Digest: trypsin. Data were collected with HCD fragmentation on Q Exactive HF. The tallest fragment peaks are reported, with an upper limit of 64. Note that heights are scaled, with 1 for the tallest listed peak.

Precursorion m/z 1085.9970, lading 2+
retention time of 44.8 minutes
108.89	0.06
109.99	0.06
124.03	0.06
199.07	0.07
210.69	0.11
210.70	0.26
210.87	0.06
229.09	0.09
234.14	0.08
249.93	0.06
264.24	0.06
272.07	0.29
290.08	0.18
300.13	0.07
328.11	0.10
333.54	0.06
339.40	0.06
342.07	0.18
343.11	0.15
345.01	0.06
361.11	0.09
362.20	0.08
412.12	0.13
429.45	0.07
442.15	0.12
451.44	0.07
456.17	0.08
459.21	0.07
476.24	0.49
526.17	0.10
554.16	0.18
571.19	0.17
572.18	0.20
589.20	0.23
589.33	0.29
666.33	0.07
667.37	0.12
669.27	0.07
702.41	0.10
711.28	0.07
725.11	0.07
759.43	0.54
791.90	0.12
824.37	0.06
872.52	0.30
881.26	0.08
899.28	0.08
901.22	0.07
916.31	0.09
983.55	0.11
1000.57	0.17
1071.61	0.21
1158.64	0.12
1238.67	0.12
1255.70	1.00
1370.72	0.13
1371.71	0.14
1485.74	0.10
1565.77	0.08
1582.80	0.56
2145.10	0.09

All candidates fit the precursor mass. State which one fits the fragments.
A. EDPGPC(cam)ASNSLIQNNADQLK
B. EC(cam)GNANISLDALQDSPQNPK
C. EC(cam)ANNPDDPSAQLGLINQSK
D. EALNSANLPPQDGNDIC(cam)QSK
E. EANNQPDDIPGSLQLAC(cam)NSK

Result: C, EC(cam)ANNPDDPSAQLGLINQSK. In terms of matched b and y ions, the counts are 0 for A, 1 for B, 19 for C, 2 for D and 1 for E.

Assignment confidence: fairly high
Peak identities: 229.09 -> internal NN, 234.14 -> y2, 272.07 -> b2-H2O, 290.08 -> b2, 300.13 -> internal ANN, 328.11 -> internal PDD, 343.11 -> b3-H2O, 361.11 -> b3, 362.20 -> y3, 442.15 -> internal NPDD, 459.21 -> y4-NH3, 476.24 -> y4, 571.19 -> b5-H2O, 572.18 -> b5-NH3, 589.20 -> b5, 589.33 -> y5, 702.41 -> y6, 759.43 -> y7, 791.90 -> y15^2, 872.52 -> y8, 899.28 -> b8-NH3, 916.31 -> b8, 983.55 -> y9-NH3, 1000.57 -> y9, 1071.61 -> y10, 1158.64 -> y11, 1238.67 -> y12-NH3, 1255.70 -> y12, 1370.72 -> y13, 1371.71 -> y13 13C, 1485.74 -> y14, 1565.77 -> y15-NH3, 1582.80 -> y15